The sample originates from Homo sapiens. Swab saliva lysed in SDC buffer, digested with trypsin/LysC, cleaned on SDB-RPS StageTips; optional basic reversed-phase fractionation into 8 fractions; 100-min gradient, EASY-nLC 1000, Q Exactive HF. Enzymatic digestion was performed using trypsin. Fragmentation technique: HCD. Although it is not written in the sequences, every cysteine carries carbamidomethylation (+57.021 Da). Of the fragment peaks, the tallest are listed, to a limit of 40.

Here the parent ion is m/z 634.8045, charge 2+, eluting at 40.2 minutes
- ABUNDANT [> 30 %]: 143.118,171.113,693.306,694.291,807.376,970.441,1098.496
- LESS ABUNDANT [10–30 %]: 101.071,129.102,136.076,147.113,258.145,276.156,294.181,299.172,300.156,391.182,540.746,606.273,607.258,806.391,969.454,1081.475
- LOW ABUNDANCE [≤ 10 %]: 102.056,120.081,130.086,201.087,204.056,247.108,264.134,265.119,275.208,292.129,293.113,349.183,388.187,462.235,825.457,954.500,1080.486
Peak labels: a2 (143.118); b2 (171.113); y6 (694.291); y8 (970.441); y9 (1098.496); y7 (807.376); imm. Q (101.071); b3 (299.172); y9-H2O++ (540.746); y2 (276.156); y1 (147.113); y1-H2O (129.102); y9-NH3 (1081.475); y3 (391.182); y5 (607.258); imm. Y (136.076); y2-H2O (258.145); y1-NH3 (130.086); y9-H2O (1080.486); QY-CO internal (264.134); imm. E (102.056); b4 (462.235); QY internal (292.129)
Hits:
  AVQYLSSQ(deam)DEK (prob. 95%)
Explained intensity: 72%
Bond coverage: 8 of 10
Protein match: Plakophilin-1 (PKP1, Q13835)
Protein's organism: Homo sapiens
Neutral mass: 1267.594 Da
Order not shown by the fragments: A1-V2, S7-Q8